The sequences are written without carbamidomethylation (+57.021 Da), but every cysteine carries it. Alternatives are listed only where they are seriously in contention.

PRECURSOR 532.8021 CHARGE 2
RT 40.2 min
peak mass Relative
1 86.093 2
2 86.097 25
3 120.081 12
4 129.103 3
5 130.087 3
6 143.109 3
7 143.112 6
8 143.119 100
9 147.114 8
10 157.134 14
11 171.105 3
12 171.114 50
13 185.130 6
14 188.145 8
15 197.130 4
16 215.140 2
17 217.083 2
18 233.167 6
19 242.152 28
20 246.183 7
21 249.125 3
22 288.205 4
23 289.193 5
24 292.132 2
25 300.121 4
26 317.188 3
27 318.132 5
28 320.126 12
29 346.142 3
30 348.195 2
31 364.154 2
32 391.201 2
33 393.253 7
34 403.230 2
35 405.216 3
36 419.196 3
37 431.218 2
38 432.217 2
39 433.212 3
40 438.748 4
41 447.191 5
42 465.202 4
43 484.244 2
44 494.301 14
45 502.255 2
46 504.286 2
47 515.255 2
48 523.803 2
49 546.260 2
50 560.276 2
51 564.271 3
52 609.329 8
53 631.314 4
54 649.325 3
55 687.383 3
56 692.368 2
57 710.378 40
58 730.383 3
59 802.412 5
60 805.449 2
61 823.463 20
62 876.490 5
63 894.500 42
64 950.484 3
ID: GIALTDTFVK 99%
Modified residues: none
Elemental formula: C49H81N11O15
Calculated mass: 1063.5914 Da
Error: -1.6 ppm
Share of listed intensity explained: 80%
Bonds covered: 8 of 9
Observed mass: 1063.590 Da
Termini: one end was not made by the enzyme
Order not shown by the fragments: G1-I2
What each peak is: 86.097 -> immonium L/I, 120.081 -> immonium F, 129.103 -> y1-H2O, 130.087 -> y1-NH3, 143.119 -> a2, 147.114 -> y1, 157.134 -> internal IA-CO, 171.114 -> b2, 185.130 -> internal IA, 197.130 -> internal LT-H2O, 215.140 -> internal LT, 217.083 -> internal TD, 242.152 -> b3, 246.183 -> y2, 249.125 -> internal TF, 300.121 -> internal TDT-H2O, 318.132 -> internal TDT, 346.142 -> internal DTF-H2O, 348.195 -> internal TFV, 364.154 -> internal DTF, 393.253 -> y3, 403.230 -> y7-H2O^2, 431.218 -> internal LTDT, 438.748 -> y8-H2O^2, 465.202 -> internal TDTF, 494.301 -> y4, 523.803 -> p-H2O^2, 609.329 -> y5, 692.368 -> y6-H2O, 710.378 -> y6, 805.449 -> y7-H2O, 823.463 -> y7, 876.490 -> y8-H2O, 894.500 -> y8

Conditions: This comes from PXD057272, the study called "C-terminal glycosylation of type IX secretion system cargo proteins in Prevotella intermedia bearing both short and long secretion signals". Sample organism: Prevotella intermedia ATCC 25611 = DSM 20706. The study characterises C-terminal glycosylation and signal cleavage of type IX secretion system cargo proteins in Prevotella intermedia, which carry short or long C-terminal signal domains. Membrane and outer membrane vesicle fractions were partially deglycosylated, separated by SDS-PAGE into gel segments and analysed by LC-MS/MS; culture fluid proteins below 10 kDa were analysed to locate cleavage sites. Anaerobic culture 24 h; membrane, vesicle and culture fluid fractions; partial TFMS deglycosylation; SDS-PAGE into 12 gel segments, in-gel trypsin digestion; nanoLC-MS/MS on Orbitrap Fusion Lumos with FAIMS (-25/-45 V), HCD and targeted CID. Sample conditions: strain: ATCC 25611; medium: brain-heart infusion and tryptic soy broth with hemin, vitamin K and cysteine; time: 24 h growth. Cleavage enzyme: trypsin. Acquisition was done on Orbitrap Fusion Lumos.